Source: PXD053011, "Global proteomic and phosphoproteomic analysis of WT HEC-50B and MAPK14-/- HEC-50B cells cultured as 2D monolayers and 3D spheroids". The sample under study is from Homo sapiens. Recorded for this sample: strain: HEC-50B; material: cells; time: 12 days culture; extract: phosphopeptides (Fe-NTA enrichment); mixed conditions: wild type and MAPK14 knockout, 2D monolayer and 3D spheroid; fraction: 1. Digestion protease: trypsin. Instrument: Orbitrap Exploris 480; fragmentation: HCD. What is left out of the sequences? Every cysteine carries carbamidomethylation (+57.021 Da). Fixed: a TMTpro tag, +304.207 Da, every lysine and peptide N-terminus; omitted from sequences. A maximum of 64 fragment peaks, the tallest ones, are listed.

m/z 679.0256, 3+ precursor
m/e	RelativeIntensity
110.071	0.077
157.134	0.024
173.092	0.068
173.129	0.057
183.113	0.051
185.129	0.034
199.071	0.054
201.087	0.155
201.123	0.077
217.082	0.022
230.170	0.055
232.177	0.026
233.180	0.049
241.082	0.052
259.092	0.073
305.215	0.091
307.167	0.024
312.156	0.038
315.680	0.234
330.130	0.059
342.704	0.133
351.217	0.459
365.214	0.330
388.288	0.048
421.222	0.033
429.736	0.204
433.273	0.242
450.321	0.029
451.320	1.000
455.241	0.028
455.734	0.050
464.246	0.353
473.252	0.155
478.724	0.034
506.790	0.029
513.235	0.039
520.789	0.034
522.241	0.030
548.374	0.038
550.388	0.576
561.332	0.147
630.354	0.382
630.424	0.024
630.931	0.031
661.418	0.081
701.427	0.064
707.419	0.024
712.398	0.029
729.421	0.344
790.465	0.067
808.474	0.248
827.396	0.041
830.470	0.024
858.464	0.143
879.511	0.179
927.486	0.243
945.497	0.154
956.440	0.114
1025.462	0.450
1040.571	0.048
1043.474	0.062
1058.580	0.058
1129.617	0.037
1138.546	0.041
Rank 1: QQS[Phospho]VESLAEEVK
Certainty: 99%
Other possibilities: nothing close
PTMs: phosphorylation on S3
Molecular formula: C72[13C]14H146N17[15N]4O32P
Monoisotopic mass: 2034.0531 Da
Bonds covered: 9 of 11
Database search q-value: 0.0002
Species: Homo sapiens
Precursor neutral mass: 2034.055 Da
Residues the ladder does not order: S3-V4
Fragment annotation:
internal LA-CO 157.134
internal AE-CO 173.092
internal SL-CO 173.129
internal SL-H2O 183.113
internal LA 185.129
internal ES-H2O 199.071
internal AE 201.087
internal SL 201.123
internal ES 217.082
internal EE-H2O 241.082
internal EE 259.092
cleaved tag 305.215
internal AEE 330.130
b1 433.273
y1 451.320
y2 550.388
b2 561.332
b3-H3PO4 630.354
y3-H2O 661.418
b4-H3PO4 729.421
y4-H2O 790.465
y4 808.474
b4 827.396
b5-H3PO4 858.464
y5 879.511
b6-H3PO4 945.497
b5 956.440
b6-H2O 1025.462
b6 1043.474
b7-H3PO4 1058.580
b8-H3PO4 1129.617
b7-H2O 1138.546